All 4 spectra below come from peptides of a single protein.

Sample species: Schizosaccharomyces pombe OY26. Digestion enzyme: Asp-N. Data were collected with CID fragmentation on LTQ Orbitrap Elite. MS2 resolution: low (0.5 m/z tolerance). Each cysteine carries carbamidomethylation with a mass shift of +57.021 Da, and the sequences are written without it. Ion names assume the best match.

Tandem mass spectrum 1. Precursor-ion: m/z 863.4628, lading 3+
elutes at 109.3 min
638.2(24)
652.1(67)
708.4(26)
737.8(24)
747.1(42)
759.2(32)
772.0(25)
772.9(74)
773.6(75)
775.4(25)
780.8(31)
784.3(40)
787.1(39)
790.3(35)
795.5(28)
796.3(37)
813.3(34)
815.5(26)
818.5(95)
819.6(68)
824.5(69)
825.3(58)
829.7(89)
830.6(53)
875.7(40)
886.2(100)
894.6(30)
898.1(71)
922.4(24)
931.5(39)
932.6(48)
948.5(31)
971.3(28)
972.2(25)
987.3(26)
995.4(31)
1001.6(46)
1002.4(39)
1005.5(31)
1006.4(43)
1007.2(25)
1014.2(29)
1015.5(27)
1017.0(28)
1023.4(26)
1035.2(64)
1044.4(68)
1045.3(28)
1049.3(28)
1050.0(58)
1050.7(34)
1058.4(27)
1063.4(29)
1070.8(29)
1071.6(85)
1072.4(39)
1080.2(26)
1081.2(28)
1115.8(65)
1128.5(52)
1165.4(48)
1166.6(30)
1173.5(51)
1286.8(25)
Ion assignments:
| m/z | ion |
|---|---|
| 931.5 | y(8) |
| 1044.4 | y(9) +I |
| 1173.5 | y(10) +E |
| 1017.0 | y(17)^2+ |
| 1081.2 | y(18)^2+ +E |
| 784.3 | b(7) |
| 1165.4 | b(10) +YAF |
| 708.4 | b(12)^2+ +HL |
| 772.9 | b(13)^2+ +E |
| 829.7 | b(14)^2+ +I |
| 795.5 | b(20)^3+ or y(20)-H2O^3+ |
| 1045.3 | y(9) iso1 |
| 1166.6 | b(10) iso1 |
Candidate sequences:
- DAQLEKVYAFHLEILKELNESV | 90%

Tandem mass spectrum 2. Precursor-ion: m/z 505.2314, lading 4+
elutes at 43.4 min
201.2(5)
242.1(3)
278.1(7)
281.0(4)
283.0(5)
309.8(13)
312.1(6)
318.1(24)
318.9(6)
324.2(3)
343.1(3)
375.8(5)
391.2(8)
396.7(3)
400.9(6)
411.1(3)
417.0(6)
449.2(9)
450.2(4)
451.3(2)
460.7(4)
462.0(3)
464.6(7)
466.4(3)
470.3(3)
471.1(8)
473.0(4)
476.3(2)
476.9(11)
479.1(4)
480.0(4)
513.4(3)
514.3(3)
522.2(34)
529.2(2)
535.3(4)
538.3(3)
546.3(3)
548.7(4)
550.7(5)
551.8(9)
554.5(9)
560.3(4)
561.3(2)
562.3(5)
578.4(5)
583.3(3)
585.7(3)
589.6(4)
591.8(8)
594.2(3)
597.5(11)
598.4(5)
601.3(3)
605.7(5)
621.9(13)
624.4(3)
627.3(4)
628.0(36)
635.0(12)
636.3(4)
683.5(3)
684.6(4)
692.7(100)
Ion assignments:
| m/z | ion |
|---|---|
| 312.1 | y(2) +RH |
| 449.2 | y(3) +H |
| 318.1 | y(4)^2+ +W |
| 554.5 | y(12)^3+ |
| 597.5 | y(13)^3+ +E |
| 522.2 | b(8)^2+ |
| 692.7 | b(11)^2+ +PED |
| 621.9 | b(14)^3+ +WHR |
| 635.0 | b(10)^2+ or y(14)^3+ |
| 450.2 | y(3) iso1 |
Candidate sequences:
- DIERPCRDPEDWHRH | 99%

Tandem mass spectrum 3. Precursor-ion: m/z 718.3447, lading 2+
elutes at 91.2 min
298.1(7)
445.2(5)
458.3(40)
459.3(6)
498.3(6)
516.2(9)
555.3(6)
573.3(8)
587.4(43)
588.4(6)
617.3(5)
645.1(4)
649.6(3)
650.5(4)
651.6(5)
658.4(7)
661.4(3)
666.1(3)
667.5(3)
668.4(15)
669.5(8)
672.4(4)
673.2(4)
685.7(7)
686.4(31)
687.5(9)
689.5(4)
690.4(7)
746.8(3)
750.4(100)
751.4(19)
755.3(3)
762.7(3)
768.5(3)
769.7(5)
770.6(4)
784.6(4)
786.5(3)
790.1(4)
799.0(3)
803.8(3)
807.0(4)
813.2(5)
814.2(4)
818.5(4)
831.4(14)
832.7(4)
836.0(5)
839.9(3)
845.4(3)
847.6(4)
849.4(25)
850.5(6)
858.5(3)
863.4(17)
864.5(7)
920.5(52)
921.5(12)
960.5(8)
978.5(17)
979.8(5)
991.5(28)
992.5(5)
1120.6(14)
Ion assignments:
| m/z | ion |
|---|---|
| 458.3 | y(3) +PWR |
| 587.4 | y(4) +E |
| 750.4 | y(5) +Y |
| 863.4 | y(6) +I |
| 920.5 | y(7) +G |
| 991.5 | y(8) +A |
| 1120.6 | y(9) +E |
| 617.3 | y(10)^2+ +I |
| 445.2 | b(4) |
| 516.2 | b(5) +A |
| 573.3 | b(6) +G |
| 686.4 | b(7) +I |
| 849.4 | b(8) +Y |
| 978.5 | b(9) +E |
| 845.4 | y(6)-H2O |
| 298.1 | b(3)-H2O |
| 498.3 | b(5)-H2O |
| 555.3 | b(6)-H2O |
| 668.4 | b(7)-H2O |
| 831.4 | b(8)-H2O |
| 960.5 | b(9)-H2O |
| 658.4 | a(7) |
| 459.3 | y(3) iso1 |
| 588.4 | y(4) iso1 |
| 669.5 | b(7)-H2O iso1 |
| 687.5 | b(7) iso1 |
| 751.4 | y(5) iso1 |
| 850.5 | b(8) iso1 |
| 864.5 | y(6) iso1 |
| 921.5 | y(7) iso1 |
| 992.5 | y(8) iso1 |
Candidate sequences:
- DSIEAGIYEPWR | 99%

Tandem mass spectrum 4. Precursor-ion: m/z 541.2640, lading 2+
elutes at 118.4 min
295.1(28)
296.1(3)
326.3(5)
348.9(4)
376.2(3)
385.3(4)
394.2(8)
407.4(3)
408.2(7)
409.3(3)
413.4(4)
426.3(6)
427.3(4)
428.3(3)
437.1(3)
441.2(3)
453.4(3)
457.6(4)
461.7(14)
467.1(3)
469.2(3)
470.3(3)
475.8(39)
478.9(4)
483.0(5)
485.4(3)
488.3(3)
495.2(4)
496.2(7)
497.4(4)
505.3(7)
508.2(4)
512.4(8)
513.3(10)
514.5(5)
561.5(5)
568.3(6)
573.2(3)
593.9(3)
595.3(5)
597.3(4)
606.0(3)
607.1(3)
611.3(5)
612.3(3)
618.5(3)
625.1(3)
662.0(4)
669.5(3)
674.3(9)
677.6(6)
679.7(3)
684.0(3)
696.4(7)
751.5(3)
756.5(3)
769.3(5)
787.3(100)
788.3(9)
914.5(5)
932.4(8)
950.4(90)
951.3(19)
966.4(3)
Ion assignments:
| m/z | ion |
|---|---|
| 295.1 | y(2) +YL |
| 408.2 | y(3) +L |
| 568.3 | y(4) +C |
| 966.4 | y(8) |
| 326.3 | b(3) +DPI |
| 674.3 | b(6) +STC |
| 787.3 | b(7) +L |
| 950.4 | b(8) +Y |
| 496.2 | b(5)-H2O |
| 769.3 | b(7)-H2O |
| 932.4 | b(8)-H2O |
| 788.3 | b(7) iso1 |
| 951.3 | b(8) iso1 |
Candidate sequences:
- DPISTCLYL | 99%

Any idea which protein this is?
Vacuolar transporter chaperone complex subunit 2 (vtc2, O13718).

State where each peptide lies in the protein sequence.
DSIEAGIYEPWR (5-16), DAQLEKVYAFHLEILKELNESV (51-72), DPISTCLYL (247-255), DIERPCRDPEDWHRH (395-409).

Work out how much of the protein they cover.
58 of 734 residues covered (8%).